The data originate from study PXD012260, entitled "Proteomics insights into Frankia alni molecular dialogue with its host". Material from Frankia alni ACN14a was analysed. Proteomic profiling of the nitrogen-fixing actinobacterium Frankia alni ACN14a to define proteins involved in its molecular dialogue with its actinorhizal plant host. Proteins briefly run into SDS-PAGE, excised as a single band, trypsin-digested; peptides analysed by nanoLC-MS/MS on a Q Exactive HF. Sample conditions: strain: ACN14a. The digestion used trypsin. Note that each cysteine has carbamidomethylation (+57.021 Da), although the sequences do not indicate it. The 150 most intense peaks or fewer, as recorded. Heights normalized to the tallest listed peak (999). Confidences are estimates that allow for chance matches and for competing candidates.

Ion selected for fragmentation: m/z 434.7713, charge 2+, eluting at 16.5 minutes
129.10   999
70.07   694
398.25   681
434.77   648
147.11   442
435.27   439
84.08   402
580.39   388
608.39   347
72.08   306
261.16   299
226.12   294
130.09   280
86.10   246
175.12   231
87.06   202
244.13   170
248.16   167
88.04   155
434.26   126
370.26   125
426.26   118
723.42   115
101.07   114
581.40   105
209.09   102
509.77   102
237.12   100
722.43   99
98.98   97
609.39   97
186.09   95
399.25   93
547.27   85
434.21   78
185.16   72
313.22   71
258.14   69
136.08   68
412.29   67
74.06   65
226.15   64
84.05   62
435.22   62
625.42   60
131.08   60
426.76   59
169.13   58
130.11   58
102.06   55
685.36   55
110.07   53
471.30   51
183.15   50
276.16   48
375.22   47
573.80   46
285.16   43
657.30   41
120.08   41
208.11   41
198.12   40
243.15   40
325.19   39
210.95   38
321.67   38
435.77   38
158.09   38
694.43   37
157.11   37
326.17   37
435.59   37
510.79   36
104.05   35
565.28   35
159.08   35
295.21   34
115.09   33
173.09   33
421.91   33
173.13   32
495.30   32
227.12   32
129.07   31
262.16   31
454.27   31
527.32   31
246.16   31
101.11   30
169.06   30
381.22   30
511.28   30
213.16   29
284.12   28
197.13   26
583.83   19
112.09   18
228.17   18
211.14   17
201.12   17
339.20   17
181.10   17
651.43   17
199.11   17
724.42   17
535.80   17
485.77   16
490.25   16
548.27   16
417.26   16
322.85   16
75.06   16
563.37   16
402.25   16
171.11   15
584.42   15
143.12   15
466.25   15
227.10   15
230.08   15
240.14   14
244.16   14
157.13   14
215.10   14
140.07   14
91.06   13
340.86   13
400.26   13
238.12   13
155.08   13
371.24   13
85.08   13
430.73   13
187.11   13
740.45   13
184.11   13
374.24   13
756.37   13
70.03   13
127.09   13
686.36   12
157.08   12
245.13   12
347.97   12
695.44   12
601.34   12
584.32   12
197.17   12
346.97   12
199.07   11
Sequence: RGALPLNK
Conf.: almost certain, 99%
Could also be: none
Modifications: none; Monoisotopic mass: 867.5290 Da; Share of listed intensity explained: 61%; Backbone bonds with an ion: 5 of 7; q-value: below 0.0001; Source protein: MarR-family transcriptional regulator (FRAAL5864, Q0RDH3); Location: 73-80; Observed mass: 867.528 Da; Residues whose order the peaks leave open: R1-A3
Peaks accounted for: 147.11 (y1), 261.16 (y2), 374.24 (y3), 471.30 (y4), 285.16 (b3), 398.25 (b4), 495.30 (b5), 248.16 (b5 2+), 608.39 (b6), 722.43 (b7), 129.10 (y1-H2O), 130.09 (y1-NH3), 243.15 (y2-H2O), 244.13 (y2-NH3), 454.27 (y4-NH3), 381.22 (b4-NH3), 370.26 (a4), 580.39 (a6), 694.43 (a7), 426.26 (precursor-NH3 2+), 434.77 (precursor 2+), 325.19 (internal PLN), 339.20 (internal GALP), 70.07 (imm. P), 84.08 (imm. K-NH3), 86.10 (imm. L/I), 87.06 (imm. N), 101.11 (imm. K), 112.09 (imm. R-NH3), 85.08 (imm. K-NH3 iso1), 130.11 (y1-H2O iso1), 245.13 (y2-NH3 iso1), 262.16 (y2 iso1), 399.25 (b4 iso1), 426.76 (precursor-NH3 2+ iso1), 435.27 (precursor 2+ iso1), 435.77 (precursor 2+ iso2), 581.40 (a6 iso1), 609.39 (b6 iso1), 695.44 (a7 iso1)